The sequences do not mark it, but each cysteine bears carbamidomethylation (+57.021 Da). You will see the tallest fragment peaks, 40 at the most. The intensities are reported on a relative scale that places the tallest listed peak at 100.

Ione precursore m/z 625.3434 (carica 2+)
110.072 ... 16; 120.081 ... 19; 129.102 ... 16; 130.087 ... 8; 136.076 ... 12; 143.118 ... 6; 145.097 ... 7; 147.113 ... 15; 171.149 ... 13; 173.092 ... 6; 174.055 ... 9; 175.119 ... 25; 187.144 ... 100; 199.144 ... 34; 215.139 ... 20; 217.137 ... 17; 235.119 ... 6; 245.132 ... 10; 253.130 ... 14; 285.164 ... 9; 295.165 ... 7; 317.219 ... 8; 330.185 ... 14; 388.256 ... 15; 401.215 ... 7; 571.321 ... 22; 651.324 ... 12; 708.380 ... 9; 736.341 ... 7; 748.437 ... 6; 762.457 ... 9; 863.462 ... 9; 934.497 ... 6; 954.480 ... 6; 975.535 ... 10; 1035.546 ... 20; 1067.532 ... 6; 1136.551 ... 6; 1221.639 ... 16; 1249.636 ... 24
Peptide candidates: {"TITADNFVAGLK": 0.99}
Theoretical neutral mass: 1248.6714 Da
Intensity explained: 42%
Bonds covered: 7 of 11
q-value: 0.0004
Measured neutral mass: 1248.672 Da
Specificity: one end was not made by the enzyme
Residues whose order the peaks leave open: T1-I2, N6-V8, G10-L11
Ions assigned:
- 187.144: a2
- 215.139: b2
- 1035.546: y10
- 120.081: immonium F
- 129.102: y1-H2O
- 388.256: y4
- 147.113: y1
- 863.462: y8
- 130.087: y1-NH3
- 317.219: y3
- 934.497: y9
- 748.437: y7

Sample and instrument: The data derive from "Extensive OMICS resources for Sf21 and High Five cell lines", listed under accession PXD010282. The study's record names Spodoptera frugiperda and Trichoplusia ni. Sample details: strain: Sf21; material: cells; extract: tryptic peptides, high pH reversed-phase prefractionated; method: MaxQuant Andromeda peak list, HCD FTMS. Protein cleavage by trypsin. Peaks come from MaxQuant's processed lists, in which most multiply charged fragments are given as 1+.